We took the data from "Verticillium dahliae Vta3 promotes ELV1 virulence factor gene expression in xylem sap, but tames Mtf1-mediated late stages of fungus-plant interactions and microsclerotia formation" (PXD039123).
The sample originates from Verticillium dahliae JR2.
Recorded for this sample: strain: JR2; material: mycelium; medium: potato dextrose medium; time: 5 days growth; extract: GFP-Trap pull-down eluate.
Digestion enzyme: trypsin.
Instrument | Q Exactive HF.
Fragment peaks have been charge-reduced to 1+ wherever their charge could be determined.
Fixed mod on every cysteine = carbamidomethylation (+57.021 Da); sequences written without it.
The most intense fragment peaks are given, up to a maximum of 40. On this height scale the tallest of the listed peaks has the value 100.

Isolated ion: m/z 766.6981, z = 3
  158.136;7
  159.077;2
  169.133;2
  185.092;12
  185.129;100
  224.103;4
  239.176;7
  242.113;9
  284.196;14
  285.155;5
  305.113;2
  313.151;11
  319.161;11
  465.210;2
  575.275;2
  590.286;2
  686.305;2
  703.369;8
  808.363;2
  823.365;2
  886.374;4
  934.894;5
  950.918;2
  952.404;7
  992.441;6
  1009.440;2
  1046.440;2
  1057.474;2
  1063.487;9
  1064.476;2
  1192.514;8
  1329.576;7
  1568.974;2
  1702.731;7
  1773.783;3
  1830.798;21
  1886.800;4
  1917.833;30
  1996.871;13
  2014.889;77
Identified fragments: 185.129 is b2 | 2014.889 is y19 | 1917.833 is y18 | 1830.798 is y17 | 284.196 is b3 | 1996.871 is y19-H2O | 185.092 is int PS | 319.161 is y3 | 313.151 is int PSGA | 242.113 is int PSG | 1063.487 is y9 | 1192.514 is y10 | 703.369 is y6 | 1329.576 is y11 | 1702.731 is y15 | 992.441 is y8 | 224.103 is int PSG-H2O | 1773.783 is y16 | 590.286 is y5 | 950.918 is y18-NH3++ | 1046.440 is y9-NH3 | 808.363 is y14++ | 159.077 is int AS | 1057.474 is y20++
Candidate: AIVPSGASTGQHEACELRDGDK
Confidence: 99%
Mods: only the fixed ones
Chemical formula: C93H152N30O36S
Theoretical neutral mass: 2297.0706 Da
Precursor mass error: +0.8 ppm
Explained intensity: 86%
Protein match: Enolase (BJF96_g7533, A0A2J8FR21)
Protein's organism: Verticillium dahliae
Neutral mass: 2297.072 Da
Stretches of unproven order: A1-I2, T9-Q11, C15-E16, R18-D19, G20-K22